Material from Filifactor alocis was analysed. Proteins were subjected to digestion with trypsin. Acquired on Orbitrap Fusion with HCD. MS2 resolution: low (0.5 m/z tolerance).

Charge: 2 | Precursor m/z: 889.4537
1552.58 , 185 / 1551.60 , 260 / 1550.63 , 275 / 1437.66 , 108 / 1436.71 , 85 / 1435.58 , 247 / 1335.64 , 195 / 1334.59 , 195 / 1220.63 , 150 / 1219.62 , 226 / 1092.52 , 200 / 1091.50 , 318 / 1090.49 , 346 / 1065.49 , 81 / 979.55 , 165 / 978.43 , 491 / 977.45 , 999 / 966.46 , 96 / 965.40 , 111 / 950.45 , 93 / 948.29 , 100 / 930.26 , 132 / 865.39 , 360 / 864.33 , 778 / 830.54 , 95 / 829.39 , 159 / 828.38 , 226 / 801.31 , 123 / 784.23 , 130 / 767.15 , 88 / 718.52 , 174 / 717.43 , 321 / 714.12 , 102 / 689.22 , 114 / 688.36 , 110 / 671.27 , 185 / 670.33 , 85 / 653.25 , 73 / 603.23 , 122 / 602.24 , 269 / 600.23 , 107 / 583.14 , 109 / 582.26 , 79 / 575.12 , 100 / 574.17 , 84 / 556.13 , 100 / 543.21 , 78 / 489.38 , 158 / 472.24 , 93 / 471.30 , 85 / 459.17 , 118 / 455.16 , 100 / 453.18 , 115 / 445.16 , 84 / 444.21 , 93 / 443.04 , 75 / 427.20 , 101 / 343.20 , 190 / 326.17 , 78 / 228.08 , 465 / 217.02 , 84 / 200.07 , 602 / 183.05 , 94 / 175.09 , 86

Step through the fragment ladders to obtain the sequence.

At charge 2+, a precursor m/z of 889.4537 gives a neutral mass of 1776.893 Da.

y-ion series, C-terminus onward, starting at 19.018 (water plus a proton):
y1 175.09: +156.07 = R
y(n) 602.24: +427.15 = unidentified residues
y(n) 717.43: +115.19 = D
y(n) 864.33: +146.90 = F
y(n) 977.45: +113.12 = L/I
y(n) 1090.49: +113.04 = L/I
y(n) 1219.62: +129.13 = E
y(n) 1334.59: +114.97 = D
y(n) 1435.58: +100.99 = T
y(n) 1550.63: +115.05 = D
The gap from the last y ion to the whole peptide (MH+) is 227.27, which corresponds to a gap that could be A + R, or K/Q + V, or L/I + N

b ions in order from the N-terminus, measured from a proton (1.007):
b2 228.08: +227.07 = a gap that could be A + R, or K/Q + V, or L/I + N
b3 343.20: +115.12 = D
b4 444.21: +101.01 = T
b(n) 801.31: +357.10 = unidentified residues

Putting the steps together: <gap 227.07>DTDELLFD<gap 427.15>R. This is not a full sequence. Any L could be I.

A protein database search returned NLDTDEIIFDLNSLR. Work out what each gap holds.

227.07 = NL (calculated 227.127)
427.15 = LNSL (calculated 427.243)
The peptide's calculated mass is 1776.889 Da.

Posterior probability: 99%
Fragment ions: y1 (175.09), y5 (602.24), y6 (717.43), y7 (864.33), y8 (977.45), y9 (1090.49), y10 (1219.62), y11 (1334.59), y12 (1435.58), y13 (1550.63), b2 (228.08), b3 (343.20), b4 (444.21), b7 (801.31), y4-NH3 (472.24), b3-NH3 (326.17), b4-NH3 (427.20), b6-NH3 (671.27), b7-NH3 (784.23), a2 (200.07), y8²⁺ or y4 (489.38), y5 M+1 (603.23), y6 M+1 (718.52), y7 M+1 (865.39), y8 M+1 (978.43), y10 M+1 (1220.63), y11 M+1 (1335.64), y12 M+1 (1436.71), y13 M+1 (1551.60)